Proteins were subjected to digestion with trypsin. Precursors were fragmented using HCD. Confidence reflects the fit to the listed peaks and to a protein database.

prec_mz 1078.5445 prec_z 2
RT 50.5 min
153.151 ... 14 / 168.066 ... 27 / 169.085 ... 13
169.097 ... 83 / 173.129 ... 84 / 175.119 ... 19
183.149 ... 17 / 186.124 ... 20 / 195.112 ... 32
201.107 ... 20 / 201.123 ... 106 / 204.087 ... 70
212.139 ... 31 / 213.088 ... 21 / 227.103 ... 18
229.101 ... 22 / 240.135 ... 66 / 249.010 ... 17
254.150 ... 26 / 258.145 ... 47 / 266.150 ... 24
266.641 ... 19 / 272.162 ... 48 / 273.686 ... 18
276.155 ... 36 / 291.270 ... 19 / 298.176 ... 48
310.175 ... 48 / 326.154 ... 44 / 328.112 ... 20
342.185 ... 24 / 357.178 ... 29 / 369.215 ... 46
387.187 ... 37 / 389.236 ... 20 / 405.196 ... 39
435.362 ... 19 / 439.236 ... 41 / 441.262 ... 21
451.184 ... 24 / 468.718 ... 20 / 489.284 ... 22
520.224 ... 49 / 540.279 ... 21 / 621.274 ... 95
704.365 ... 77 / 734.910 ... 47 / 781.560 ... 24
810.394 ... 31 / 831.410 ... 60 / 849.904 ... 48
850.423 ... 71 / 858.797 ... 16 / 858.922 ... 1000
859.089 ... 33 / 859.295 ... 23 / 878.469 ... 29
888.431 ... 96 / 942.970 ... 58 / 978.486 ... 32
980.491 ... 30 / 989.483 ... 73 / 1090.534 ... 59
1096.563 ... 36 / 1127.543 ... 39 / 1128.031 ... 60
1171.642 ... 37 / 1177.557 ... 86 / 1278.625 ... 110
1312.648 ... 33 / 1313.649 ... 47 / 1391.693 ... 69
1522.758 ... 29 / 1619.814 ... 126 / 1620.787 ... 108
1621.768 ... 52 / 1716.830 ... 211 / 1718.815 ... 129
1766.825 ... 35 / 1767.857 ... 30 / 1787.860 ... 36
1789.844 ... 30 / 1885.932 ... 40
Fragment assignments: 276.155 (y2 +EK) | 405.196 (y3 +E) | 520.224 (y4 +D) | 621.274 (y5 +T) | 831.410 (y7 +PI) | 888.431 (y8 +G) | 989.483 (y9 +T) | 1090.534 (y10 +T) | 1177.557 (y11 +S) | 1278.625 (y12 +T) | 1391.693 (y13 +L) | 1522.758 (y14 +M) | 1619.814 (y15 +P) | 810.394 (y15++) | 1716.830 (y16 +P) | 858.922 (y16++) | 1787.860 (y17 +A) | 942.970 (y18++ +P) | 978.486 (y19++ +A) | 201.123 (b2 +SI) | 272.162 (b3 +A) | 369.215 (b4 +P) | 878.469 (b9) | 258.145 (y2-H2O) | 387.187 (y3-H2O) | 849.904 (y16-H2O++) | 850.423 (y16-NH3++) | 254.150 (b3-H2O) | 173.129 (a2) | 169.097 (int(AP)) | 195.112 (int(PP)) | 201.107 (int(PM-CO)) | 229.101 (int(PM)) | 240.135 (int(APA)) | 266.150 (int(PAP)) | 326.154 (int(PPM)) | 342.185 (int(PML)) | 357.178 (int(TTGP)) | 439.236 (int(PPML))
Top candidate: SIAPAPPMLTSTTGPITDEEK
Conf.: very strong, 99%
Modifications: none
Matched intensity: 68%
Bonds covered: 17 of 20